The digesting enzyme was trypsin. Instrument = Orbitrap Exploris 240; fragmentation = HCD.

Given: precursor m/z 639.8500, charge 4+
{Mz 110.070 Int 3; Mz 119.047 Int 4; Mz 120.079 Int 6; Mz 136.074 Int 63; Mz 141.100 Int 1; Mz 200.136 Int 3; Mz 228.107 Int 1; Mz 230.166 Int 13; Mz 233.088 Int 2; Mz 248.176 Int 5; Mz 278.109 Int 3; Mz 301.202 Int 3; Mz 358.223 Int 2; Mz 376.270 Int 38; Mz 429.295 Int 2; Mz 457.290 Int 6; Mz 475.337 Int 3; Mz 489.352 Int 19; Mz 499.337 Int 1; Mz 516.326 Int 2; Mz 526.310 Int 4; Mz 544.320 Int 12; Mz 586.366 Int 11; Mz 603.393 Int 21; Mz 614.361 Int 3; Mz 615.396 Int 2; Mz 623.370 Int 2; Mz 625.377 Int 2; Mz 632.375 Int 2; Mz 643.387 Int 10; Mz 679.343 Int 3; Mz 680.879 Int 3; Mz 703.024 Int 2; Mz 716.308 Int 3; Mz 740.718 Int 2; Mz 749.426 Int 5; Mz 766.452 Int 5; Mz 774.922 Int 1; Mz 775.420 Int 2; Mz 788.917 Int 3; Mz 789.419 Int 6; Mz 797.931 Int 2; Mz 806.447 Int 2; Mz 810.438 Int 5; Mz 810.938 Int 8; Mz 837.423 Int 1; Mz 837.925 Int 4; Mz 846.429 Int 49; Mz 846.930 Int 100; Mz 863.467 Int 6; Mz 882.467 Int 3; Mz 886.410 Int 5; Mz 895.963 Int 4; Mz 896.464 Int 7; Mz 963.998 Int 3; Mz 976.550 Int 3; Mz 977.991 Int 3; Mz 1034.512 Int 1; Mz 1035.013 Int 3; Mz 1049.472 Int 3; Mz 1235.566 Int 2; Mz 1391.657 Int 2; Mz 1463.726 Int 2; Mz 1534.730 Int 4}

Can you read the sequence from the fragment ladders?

The precursor ion at m/z 639.8500 carries charge 4+, so its neutral mass is 2555.371 Da.

Series: y; read from: C-terminus; start: water plus a proton (19.018):
y1 376.270: +357.252 = K(+229.16)
y2 489.352: +113.082 = L/I
y3 603.393: +114.041 = N
y4 766.452: +163.059 = Y
MH+ exceeds the last y ion by 1789.93, corresponding to an unassigned stretch

Reading the b ions from the N-terminus, with a proton (1.007) as the start:
b1 301.202: +300.195 = A with the terminal +229.16
b2 358.223: +57.021 = G
b3 457.290: +99.067 = V
b4 544.320: +87.030 = S
b5 643.387: +99.067 = V
b6 806.447: +163.060 = Y
b7 863.467: +57.020 = G
b8 976.550: +113.083 = L/I

Across the two ladders, b 976.550 to the complement of y 766.452: 814.38 = an unassigned stretch

These steps get as far as [TMT6plex]-AGVSVYGL<814.38>YNLK[TMT6plex], leaving the gaps open. Mass does not tell L from I, so L stands for either.

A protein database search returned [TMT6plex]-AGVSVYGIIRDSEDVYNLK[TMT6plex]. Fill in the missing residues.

Gap 814.38 -> IRDSEDV (814.382)
Its calculated mass is 2555.400 Da, and the precursor gives 2555.371.

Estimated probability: 0.99
Peaks accounted for:
376.270  y(1)
489.352  y(2)
603.393  y(3)
766.452  y(4)
301.202  b(1)
358.223  b(2)
457.290  b(3)
544.320  b(4)
643.387  b(5)
806.447  b(6)
863.467  b(7)
976.550  b(8)
623.370  b(10)++
680.879  b(11)++
788.917  b(13)++
846.429  b(14)++
895.963  b(15)++
1034.512  b(17)++
586.366  y(3)-NH3
749.426  y(4)-NH3
526.310  b(4)-H2O
625.377  b(5)-H2O
614.361  b(10)-H2O++
837.423  b(14)-H2O++
429.295  a(3)
516.326  a(4)
615.396  a(5)
278.109  internal YN
136.074  imm. Y
230.166  intact tag
896.464  b(15)++ isotope
1035.013  b(17)++ isotope